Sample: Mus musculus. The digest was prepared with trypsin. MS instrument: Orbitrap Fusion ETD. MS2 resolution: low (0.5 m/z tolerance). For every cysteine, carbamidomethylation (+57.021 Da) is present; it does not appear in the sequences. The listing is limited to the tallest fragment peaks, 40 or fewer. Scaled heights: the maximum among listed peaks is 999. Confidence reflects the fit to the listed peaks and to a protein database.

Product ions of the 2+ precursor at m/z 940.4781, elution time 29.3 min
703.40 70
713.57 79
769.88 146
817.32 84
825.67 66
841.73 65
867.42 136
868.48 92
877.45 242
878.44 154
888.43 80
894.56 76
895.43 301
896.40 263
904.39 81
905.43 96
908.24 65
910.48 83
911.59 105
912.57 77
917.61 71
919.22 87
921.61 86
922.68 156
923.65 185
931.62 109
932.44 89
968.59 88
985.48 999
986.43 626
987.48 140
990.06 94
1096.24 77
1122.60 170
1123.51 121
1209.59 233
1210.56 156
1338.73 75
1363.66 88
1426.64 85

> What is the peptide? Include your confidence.
VLELSESHPANGEQTIR
Probability: 99%
Lower-ranked matches: none close

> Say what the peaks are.
  703.40 y6
  713.57 y13++
  769.88 y14++
  817.32 y7
  867.42 a8
  877.45 b8-H2O
  878.44 b8-H2O M+1
  888.43 y8
  895.43 b8
  931.62 precursor-H2O++
  985.48 y9
  986.43 y9 M+1
  1122.60 y10
  1123.51 y10 M+1
  1209.59 y11
  1210.56 y11 M+1
  1338.73 y12
  1363.66 b13

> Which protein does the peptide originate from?
Platelet-derived growth factor receptor beta (Pdgfrb, P05622), residues 418 to 434.

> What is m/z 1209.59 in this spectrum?
m/z 1209.59 represents y11, namely the last 11 residues (SHPANGEQTIR), charge 1+.

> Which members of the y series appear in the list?
y6, y7, y8, y9, y10, y11, y12, y13 and y14.

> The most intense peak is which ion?
The m/z 985.48 peak is y9, meaning the last 9 residues (PANGEQTIR), charge 1+.